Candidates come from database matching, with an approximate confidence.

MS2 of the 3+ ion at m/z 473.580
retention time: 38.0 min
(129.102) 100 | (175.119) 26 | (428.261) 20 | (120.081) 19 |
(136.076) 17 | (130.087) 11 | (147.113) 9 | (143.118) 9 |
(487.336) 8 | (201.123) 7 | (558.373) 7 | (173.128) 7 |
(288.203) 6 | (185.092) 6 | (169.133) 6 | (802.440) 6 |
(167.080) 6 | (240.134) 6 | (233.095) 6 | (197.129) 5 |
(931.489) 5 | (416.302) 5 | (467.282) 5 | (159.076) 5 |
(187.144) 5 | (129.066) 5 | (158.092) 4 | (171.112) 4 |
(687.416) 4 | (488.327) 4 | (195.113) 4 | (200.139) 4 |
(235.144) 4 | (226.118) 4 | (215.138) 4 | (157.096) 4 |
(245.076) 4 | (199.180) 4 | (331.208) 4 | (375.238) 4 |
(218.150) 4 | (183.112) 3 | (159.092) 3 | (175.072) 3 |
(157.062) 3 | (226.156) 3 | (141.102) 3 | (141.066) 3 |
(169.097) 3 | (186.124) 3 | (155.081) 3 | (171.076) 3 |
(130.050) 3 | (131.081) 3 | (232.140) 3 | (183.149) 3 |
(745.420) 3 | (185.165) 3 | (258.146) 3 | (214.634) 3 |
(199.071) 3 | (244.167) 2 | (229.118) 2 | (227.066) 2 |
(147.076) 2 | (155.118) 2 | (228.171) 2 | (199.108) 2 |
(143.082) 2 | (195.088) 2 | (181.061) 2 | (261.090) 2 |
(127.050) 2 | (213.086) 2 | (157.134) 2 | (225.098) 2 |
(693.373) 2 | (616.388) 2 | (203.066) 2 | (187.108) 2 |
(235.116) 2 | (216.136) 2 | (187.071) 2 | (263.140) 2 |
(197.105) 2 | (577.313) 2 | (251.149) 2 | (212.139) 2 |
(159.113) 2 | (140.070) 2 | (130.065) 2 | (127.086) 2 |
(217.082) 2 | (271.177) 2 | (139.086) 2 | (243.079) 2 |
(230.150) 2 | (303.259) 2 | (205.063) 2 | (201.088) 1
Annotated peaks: 175.119 = y1, 288.203 = y2, 416.302 = y3, 487.336 = y4, 558.373 = y5, 687.416 = y6, 802.440 = y7, 931.489 = y8, 228.171 = b2, 158.092 = y1-NH3, 271.177 = y2-NH3, 200.139 = y3-NH3++
Likeliest peptide: VKEMEDEAAKLR
Posterior probability: 0.99
Modifications: none | Cleavages seen: 9 of 11 | Residues the ladder does not order: V1-K2, E3-M4

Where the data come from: Digestion was done with trypsin. The instrument in this experiment was Q Exactive; ions were fragmented by HCD.